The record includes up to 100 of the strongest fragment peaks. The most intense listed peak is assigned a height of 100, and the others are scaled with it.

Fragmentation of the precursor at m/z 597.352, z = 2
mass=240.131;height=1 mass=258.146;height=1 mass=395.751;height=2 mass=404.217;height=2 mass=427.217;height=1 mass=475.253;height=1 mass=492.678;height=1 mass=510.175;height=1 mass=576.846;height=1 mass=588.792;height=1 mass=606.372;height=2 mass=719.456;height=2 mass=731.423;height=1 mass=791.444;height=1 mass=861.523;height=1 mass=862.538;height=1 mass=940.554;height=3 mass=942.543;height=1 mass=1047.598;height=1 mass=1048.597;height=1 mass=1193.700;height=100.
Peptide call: PRPLAAIAAGEK [90%]
Modifications: none; Chemical formula: C53H92N16O15; Protein match: Glutamate 5-kinase (proB, B8GYI6); Measured neutral mass: 1192.689 Da
Identified fragments:
258.146,y2-H2O
395.751,b8++
404.217,y4
475.253,y5
606.372,b6
719.456,b7
861.523,b9
940.554,y10
1047.598,b11
1048.597,b11 isotope
1193.700,prec

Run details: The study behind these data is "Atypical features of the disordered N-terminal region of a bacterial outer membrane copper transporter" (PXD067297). This sample is of Caulobacter vibrioides NA1000 origin. Experimental condition: strain: NA1000; medium: PYE. The digest was prepared with trypsin. Mass spectrometer used: timsTOF Pro.